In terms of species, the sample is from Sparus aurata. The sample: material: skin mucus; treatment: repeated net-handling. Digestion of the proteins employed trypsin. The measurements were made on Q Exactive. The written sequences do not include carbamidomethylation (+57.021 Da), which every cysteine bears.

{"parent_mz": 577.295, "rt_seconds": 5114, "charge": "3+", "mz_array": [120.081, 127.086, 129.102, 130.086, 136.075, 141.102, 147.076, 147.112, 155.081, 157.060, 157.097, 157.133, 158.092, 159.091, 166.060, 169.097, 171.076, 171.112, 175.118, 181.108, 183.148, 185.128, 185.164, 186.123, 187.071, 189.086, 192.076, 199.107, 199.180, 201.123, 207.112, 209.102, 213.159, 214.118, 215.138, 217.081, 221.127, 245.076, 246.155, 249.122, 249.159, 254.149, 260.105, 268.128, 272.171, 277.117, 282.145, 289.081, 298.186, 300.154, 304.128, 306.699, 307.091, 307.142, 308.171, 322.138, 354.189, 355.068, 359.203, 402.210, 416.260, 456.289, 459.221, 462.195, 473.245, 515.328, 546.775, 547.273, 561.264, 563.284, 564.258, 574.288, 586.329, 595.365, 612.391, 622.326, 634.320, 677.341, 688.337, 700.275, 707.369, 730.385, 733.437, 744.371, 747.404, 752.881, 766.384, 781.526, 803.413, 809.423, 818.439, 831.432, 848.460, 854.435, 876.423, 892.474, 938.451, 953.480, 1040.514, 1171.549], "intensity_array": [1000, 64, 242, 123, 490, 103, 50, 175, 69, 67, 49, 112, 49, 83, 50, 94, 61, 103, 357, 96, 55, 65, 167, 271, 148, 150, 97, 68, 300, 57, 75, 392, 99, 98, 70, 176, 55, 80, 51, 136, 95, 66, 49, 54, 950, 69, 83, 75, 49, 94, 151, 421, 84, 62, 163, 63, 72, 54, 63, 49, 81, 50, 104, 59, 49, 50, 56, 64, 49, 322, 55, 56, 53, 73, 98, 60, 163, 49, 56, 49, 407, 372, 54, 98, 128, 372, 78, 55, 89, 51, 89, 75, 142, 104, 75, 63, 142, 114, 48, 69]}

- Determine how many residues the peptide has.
  Length: 16 residues.

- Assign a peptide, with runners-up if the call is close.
  - TPGVVEGHGYFLNPSR (prob. 0.99)

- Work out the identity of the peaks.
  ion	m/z
imm F	120.081
imm Y	136.075
y1-17	158.092
a2	171.112
y1	175.118
b2	199.107
PGV internal	254.149
y3	359.203
y4	473.245
y10^2+	574.288
y5	586.329
y12^2+	688.337
y14^2+	766.384
y8	953.480

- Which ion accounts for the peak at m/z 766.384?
  The identity of the m/z 766.384 peak is y14^2+: the last 14 residues (GVVEGHGYFLNPSR), charge 2+.

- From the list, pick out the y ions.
  y1, y3, y4, y5, y8, y10, y12 and y14.